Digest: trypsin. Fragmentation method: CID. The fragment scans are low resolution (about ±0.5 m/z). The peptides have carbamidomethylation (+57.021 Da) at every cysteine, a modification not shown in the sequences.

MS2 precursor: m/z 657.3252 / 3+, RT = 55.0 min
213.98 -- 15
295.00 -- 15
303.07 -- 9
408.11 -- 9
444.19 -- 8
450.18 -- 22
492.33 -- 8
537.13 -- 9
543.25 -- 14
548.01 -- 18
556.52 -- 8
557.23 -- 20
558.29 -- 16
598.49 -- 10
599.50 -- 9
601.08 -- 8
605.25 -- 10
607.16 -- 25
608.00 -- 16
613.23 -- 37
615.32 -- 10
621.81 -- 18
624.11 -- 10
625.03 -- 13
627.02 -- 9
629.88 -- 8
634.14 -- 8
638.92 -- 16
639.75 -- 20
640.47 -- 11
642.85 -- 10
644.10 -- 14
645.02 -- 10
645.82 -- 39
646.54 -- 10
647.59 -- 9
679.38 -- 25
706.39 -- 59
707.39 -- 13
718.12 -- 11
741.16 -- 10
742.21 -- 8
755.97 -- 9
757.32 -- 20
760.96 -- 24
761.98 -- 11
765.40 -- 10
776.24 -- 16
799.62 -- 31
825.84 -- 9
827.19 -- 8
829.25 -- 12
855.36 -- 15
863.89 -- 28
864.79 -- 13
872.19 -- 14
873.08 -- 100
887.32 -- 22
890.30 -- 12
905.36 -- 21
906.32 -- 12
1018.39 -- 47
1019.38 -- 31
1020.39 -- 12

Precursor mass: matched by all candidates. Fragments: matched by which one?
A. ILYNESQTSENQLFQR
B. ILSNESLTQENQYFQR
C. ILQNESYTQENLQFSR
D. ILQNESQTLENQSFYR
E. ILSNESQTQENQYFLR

Which one? B, ILSNESLTQENQYFQR. The number of matched b and y ions is 3 for A, 14 for B, 4 for C, 4 for D and 8 for E.

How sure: secure
Labelled peaks: [(303.07, "y2"), (450.18, "y3"), (557.23, "b5"), (607.16, "y9^2"), (613.23, "y4"), (615.32, "b11^2"), (679.38, "b12^2"), (741.16, "y5"), (757.32, "b7"), (760.96, "b13^2"), (855.36, "y6")]